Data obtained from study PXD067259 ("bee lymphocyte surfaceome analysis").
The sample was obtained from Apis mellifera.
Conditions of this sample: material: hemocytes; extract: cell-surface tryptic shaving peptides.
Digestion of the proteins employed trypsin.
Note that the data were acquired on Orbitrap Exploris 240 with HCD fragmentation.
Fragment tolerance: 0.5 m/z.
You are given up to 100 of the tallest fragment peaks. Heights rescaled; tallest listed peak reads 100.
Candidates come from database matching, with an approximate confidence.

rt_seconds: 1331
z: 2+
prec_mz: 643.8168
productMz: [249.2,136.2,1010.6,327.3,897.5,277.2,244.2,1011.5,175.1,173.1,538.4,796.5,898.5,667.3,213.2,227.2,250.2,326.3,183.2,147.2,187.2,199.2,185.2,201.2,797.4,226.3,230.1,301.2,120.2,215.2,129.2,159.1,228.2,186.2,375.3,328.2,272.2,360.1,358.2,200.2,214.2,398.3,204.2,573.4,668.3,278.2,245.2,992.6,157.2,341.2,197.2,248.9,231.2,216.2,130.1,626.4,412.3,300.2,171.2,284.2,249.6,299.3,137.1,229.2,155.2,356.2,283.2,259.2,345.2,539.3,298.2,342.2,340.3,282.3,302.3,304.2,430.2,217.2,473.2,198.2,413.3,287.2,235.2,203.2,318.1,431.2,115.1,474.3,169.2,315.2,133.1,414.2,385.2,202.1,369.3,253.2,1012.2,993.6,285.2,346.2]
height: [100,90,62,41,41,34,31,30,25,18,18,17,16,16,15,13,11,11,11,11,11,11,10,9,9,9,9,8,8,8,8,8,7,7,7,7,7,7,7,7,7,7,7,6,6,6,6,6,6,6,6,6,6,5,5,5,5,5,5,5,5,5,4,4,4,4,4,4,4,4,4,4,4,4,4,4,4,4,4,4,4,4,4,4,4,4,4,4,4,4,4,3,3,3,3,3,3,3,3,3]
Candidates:
1. YILTEEYAER (very high, 99%)
Modifications: none
Chemical formula: C58H87N13O20
Calculated mass: 1285.6190 Da
Mass error: +0.0 ppm
Cleavages seen: 8 of 9
Protein match: Lysophospholipid acyltransferase 7 (LOC413305, A0A7M7R867)
Order taken from the database: Y1-I2
Fragment assignments: 157.2 -> y1-H2O, 175.1 -> y1, 249.2 -> a2, 259.2 -> b2-H2O, 277.2 -> b2, 287.2 -> y2-NH3, 304.2 -> y2, 375.3 -> y3, 538.4 -> y4, 539.3 -> y4 13C, 667.3 -> y5, 668.3 -> y5 13C, 796.5 -> y6, 797.4 -> y6 13C, 897.5 -> y7, 898.5 -> y7 13C, 992.6 -> y8-H2O, 1010.6 -> y8, 1011.5 -> y8 13C